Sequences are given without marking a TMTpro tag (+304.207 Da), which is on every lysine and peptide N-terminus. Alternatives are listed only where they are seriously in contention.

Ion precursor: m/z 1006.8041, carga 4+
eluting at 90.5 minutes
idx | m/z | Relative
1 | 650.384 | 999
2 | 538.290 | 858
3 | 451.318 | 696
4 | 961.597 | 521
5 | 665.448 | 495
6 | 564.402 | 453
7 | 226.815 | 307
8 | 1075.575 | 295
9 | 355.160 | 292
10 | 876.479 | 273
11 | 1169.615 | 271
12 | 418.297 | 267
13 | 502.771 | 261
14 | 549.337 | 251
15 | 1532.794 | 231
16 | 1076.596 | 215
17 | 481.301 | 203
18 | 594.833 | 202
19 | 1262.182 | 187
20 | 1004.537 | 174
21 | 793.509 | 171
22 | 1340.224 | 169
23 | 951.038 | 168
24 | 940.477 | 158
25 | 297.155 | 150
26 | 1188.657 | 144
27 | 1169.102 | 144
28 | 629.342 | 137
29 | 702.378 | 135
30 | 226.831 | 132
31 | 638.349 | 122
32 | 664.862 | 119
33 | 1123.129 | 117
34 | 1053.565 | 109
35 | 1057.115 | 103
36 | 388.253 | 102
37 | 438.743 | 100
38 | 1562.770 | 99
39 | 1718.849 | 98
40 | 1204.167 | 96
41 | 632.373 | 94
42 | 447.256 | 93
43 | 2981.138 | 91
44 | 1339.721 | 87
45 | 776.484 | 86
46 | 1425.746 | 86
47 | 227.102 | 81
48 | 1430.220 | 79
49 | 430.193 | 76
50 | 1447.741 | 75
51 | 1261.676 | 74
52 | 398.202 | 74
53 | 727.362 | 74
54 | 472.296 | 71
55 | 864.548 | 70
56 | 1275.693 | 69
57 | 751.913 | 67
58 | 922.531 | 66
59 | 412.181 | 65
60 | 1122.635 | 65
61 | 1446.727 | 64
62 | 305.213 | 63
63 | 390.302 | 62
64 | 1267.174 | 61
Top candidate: IMTPEQALSAGVDYMVIGRPVTQSVDPAQTLK
Probability correct: 90%
Competing matches: none found
Molecular formula: C165[13C]14H297N41[15N]4O54S2
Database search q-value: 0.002
Measured neutral mass: 4023.187 Da
Residues the ladder does not order: P4-E5, G11-V12, V16-I17, P20-V21, T22-D26
Fragment assignments:
int. PE: 227.10
int. PAQ: 297.16
whole tag: 305.21
int. PEQ: 355.16
y4-H2O^2: 388.25
a1: 390.30
int. PAQT: 398.20
int. DPAQ: 412.18
b1: 418.30
int. QSVD: 430.19
y1: 451.32
y6-H2O^2: 472.30
y6^2: 481.30
b2: 549.34
y2: 564.40
b3-H2O: 632.37
b3: 650.38
y3: 665.45
y4-NH3: 776.48
y4: 793.51
y5: 864.55
b5: 876.48
y14^2: 922.53
y15^2: 951.04
y6: 961.60
b6: 1004.54
y17^2: 1057.12
b7: 1075.58
y18^2: 1122.64
y18^2 13C: 1123.13
b19^2: 1169.10
b8: 1188.66
y19^2: 1204.17
y20^2: 1261.68
y20^2 13C: 1262.18
b21^2: 1267.17
b9: 1275.69
y22^2: 1339.72
y22^2 13C: 1340.22

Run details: Protease used: trypsin. Run on Orbitrap Fusion Lumos.